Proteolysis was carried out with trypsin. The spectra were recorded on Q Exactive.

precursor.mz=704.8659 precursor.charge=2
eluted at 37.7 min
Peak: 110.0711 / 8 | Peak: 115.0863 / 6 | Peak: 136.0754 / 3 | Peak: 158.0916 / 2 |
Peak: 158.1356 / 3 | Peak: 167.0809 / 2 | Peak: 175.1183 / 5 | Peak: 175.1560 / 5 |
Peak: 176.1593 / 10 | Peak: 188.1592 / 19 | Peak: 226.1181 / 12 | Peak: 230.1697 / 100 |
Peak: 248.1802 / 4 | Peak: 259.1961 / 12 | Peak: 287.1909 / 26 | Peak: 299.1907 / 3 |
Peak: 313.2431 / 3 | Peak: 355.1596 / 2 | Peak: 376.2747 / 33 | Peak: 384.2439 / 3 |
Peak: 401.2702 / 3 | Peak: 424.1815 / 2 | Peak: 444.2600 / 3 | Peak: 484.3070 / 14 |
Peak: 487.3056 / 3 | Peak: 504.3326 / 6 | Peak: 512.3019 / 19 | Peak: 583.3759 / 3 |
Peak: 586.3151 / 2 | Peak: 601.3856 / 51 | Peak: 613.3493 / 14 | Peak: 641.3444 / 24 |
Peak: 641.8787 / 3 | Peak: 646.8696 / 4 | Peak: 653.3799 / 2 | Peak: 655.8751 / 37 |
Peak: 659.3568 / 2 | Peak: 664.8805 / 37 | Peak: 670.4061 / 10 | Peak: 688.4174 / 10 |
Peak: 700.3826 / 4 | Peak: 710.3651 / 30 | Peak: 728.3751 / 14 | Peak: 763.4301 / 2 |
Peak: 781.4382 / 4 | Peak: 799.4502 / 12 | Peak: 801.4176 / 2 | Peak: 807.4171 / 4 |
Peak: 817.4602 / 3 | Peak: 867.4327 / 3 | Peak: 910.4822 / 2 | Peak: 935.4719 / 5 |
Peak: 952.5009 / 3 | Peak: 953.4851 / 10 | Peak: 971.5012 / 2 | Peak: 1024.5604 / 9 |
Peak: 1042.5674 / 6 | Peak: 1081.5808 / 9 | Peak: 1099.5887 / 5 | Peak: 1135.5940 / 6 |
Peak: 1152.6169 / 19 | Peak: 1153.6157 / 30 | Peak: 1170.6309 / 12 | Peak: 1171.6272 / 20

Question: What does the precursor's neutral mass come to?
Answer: 1407.717 Da [(m/z − 1.00728) × 2].

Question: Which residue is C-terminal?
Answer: K, that is, lysine.

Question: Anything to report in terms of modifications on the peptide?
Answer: Yes. Mods: a TMT 6/10/11-plex tag on the N-terminus, phosphorylation on S5 and a TMT 6/10/11-plex tag on K8.

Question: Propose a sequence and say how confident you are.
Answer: [TMT6plex]-GPQES[Phospho]PQK[TMT6plex]
Reliability: firm
Close rivals: nothing close

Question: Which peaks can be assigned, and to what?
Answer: 376.2747 [y1], 504.3326 [y2], 601.3856 [y3], 287.1909 [b1], 384.2439 [b2], 512.3019 [b3], 641.3444 [b4], 487.3056 [y2-NH3], 583.3759 [y3-H2O], 670.4061 [y4-H3PO4], 799.4502 [y5-H3PO4], 1024.5604 [y7-H3PO4], 710.3651 [b5-H3PO4], 807.4171 [b6-H3PO4], 935.4719 [b7-H3PO4], 259.1961 [a1], 484.3070 [a3], 613.3493 [a4], 655.8751 [precursor-H3PO4++], 226.1181 [internal PQ], 355.1596 [internal PQE], 230.1697 [cleaved tag]

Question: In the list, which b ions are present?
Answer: b1, b2, b3 and b4.